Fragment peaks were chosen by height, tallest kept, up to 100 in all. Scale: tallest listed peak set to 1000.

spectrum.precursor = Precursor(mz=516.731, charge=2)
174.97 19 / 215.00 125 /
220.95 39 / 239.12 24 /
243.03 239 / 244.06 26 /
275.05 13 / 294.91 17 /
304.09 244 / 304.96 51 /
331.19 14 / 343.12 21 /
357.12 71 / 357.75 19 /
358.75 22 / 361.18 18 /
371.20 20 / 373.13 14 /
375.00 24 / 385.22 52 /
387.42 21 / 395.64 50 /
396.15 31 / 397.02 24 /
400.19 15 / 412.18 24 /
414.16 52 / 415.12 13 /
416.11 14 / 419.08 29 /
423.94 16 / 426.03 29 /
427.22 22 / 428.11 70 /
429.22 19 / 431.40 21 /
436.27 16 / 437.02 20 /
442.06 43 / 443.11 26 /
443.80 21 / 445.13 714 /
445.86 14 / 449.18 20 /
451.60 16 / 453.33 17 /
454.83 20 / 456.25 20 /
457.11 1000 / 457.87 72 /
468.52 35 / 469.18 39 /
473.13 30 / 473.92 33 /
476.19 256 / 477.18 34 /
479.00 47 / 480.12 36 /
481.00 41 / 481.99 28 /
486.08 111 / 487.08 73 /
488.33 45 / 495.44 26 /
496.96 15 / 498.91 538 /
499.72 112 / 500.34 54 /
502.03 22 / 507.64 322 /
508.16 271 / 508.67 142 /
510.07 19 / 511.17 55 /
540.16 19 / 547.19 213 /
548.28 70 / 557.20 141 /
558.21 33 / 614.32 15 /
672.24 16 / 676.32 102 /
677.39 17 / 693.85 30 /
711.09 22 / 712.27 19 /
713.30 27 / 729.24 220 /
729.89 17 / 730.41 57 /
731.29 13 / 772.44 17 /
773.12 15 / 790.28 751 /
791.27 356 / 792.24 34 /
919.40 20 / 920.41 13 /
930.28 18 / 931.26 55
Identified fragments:
a2 215.00
b2 243.03
y2 304.09
b3 357.12
y7^2+ 395.64
y3 419.08
b4-NH3 469.18
y4 476.19
y4 13C 477.18
b4 486.08
prec-H2O^2+ 507.64
y5 547.19
y5 13C 548.28
b5 557.20
b5 13C 558.21
y6 676.32
y6 13C 677.39
b7 729.24
y7 790.28
y7 13C 791.27
Putative peptide: IENEAGDER, probable, 90%
Molecular formula: C40H65N13O19; Matched intensity: 42%; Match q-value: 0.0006; Species: Homo sapiens; Observed mass: 1031.447 Da

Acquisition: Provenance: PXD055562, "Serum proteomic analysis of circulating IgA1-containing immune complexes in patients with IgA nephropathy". Taxon: Homo sapiens. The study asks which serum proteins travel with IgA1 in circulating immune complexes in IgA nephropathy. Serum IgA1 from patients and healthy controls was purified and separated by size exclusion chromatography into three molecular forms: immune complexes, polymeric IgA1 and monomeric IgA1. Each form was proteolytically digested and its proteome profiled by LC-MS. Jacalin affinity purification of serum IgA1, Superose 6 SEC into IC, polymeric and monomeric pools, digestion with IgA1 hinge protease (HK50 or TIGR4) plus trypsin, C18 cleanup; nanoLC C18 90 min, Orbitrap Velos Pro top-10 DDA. Sample details: material: blood serum; extract: monomeric IgA1 fraction. Enzyme used for proteolysis: trypsin. The measurements were made on LTQ Orbitrap Velos. Fragments were measured at unit resolution, so match them within 0.5 m/z.